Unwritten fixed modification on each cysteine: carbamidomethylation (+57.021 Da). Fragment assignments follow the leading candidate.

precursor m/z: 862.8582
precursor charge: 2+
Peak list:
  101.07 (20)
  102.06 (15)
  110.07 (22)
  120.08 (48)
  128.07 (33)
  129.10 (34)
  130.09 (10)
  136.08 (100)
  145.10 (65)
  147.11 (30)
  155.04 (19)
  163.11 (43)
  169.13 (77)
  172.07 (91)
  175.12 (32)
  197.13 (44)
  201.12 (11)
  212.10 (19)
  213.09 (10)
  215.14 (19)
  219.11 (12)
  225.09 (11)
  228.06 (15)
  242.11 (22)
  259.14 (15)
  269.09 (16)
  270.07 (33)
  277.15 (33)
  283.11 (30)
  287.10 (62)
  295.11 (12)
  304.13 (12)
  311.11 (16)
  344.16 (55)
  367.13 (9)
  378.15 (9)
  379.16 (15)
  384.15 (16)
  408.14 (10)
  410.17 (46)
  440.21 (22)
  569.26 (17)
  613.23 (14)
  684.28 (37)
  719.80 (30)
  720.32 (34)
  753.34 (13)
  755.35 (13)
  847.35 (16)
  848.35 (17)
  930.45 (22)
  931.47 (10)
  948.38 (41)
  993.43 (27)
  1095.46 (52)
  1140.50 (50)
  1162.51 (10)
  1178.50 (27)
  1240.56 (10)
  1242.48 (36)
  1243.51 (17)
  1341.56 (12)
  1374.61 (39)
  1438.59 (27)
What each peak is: 102.06: imm E; 120.08: imm F; 129.10: y1-H2O; 130.09: y1-NH3; 136.08: imm Y; 147.11: y1; 155.04: b2-NH3; 172.07: b2; 269.09: b3-H2O; 270.07: b3-NH3; 287.10: b3; 367.13: b4-NH3; 384.15: b4; 410.17: internal-VM[Dioxidation]F; 613.23: y9-NH3^2; 719.80: y11^2; 1242.48: y9; 1341.56: y10; 1438.59: y11
Best candidate: NGDPVM[Dioxidation]FTYDEYNK
Posterior probability: 0.35
Observed mass: 1723.702 Da

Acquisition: The sample comes from Danio rerio. Experimental condition: material: larval heads. Proteolysis: trypsin. Source instrument: Q Exactive. Multiply charged fragments may be listed at their singly charged m/z, since the data were charge-deconvoluted.